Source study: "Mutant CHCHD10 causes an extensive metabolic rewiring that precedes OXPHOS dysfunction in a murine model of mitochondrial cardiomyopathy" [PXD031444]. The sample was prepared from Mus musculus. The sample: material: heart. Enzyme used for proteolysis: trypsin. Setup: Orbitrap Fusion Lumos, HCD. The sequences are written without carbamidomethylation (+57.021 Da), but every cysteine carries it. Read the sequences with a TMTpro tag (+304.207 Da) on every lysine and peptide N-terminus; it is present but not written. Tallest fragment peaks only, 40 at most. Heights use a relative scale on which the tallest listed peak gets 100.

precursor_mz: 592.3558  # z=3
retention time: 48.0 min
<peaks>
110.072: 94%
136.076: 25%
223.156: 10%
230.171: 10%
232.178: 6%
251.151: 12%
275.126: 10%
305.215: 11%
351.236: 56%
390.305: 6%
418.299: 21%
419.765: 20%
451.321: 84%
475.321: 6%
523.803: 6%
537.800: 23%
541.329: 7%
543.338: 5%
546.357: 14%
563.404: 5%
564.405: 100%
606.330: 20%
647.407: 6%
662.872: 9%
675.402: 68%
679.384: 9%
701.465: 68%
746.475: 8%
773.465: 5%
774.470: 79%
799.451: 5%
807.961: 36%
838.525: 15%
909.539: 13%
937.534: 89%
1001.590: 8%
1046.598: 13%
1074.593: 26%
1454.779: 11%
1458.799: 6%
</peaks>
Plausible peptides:
  IGAEVYHHLK - very high
Matched intensity: 90%
Protein: Beta-enolase (Eno3, P21550)
Residues: 184-193
Organism: Mus musculus
Measured neutral mass: 1774.046 Da
Residues the ladder does not order: none
Peak labels:
<peaks>
110.072: 94% imm H
136.076: 25% imm Y
223.156: 10% internal HL-CO
230.171: 10% none
232.178: 6% none
251.151: 12% internal HL
275.126: 10% internal HH
305.215: 11% cleaved tag
351.236: 56% y(3)^2
390.305: 6% a(1)
418.299: 21% b(1)
419.765: 20% y(4)^2
451.321: 84% y(1)
475.321: 6% b(2)
523.803: 6% none
537.800: 23% b(7)^2
541.329: 7% none
543.338: 5% none
546.357: 14% b(3)
563.404: 5% none
564.405: 100% y(2)
606.330: 20% b(8)^2
647.407: 6% a(4)
662.872: 9% b(9)^2
675.402: 68% b(4)
679.384: 9% y(9)^2
701.465: 68% y(3)
746.475: 8% a(5)
773.465: 5% none
774.470: 79% b(5)
799.451: 5% none
807.961: 36% none
838.525: 15% y(4)
909.539: 13% a(6)
937.534: 89% b(6)
1001.590: 8% y(5)
1046.598: 13% a(7)
1074.593: 26% b(7)
1454.779: 11% none
1458.799: 6% none
</peaks>